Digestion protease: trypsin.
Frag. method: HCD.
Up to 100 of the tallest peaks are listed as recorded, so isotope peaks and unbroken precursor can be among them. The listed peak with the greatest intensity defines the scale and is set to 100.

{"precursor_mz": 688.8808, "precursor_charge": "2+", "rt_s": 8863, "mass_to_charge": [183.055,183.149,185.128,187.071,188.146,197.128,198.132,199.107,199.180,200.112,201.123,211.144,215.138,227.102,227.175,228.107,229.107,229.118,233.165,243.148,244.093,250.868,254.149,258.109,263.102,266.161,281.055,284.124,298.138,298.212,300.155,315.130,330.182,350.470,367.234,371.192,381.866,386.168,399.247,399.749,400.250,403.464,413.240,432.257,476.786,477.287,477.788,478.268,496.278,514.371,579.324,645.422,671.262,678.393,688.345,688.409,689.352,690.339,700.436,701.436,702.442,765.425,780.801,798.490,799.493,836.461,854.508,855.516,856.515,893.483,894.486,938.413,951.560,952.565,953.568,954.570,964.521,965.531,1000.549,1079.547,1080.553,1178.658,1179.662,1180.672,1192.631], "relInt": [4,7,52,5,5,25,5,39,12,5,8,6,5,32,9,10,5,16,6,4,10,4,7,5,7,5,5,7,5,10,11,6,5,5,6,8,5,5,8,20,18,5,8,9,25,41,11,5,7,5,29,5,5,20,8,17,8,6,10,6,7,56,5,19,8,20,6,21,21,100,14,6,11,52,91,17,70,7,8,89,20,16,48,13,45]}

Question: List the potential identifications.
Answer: ALLDAGASVFGLSR - 0.99

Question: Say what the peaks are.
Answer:
* 185.13 = b2
* 187.07 = internal DA
* 199.18 = internal LL-28
* 201.12 = internal LS
* 227.18 = internal LL
* 229.12 = internal LD
* 244.09 = internal DAG
* 298.21 = b3
* 300.16 = internal LDA
* 315.13 = internal DAGA
* 413.24 = b4
* 432.26 = y4
* 579.32 = y5
* 678.39 = y6
* 765.43 = y7
* 836.46 = y8
* 893.48 = y9
* 894.49 = y9 M+1
* 964.52 = y10
* 965.53 = y10 M+1
* 1079.55 = y11
* 1080.55 = y11 M+1
* 1192.63 = y12

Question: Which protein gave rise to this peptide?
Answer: Oxidoreductase, short-chain dehydrogenase/reductase family (CT2085, Q8KAS0), residues 24 to 37.

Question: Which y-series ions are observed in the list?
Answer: y4, y5, y6, y7, y8, y9, y10, y11 and y12.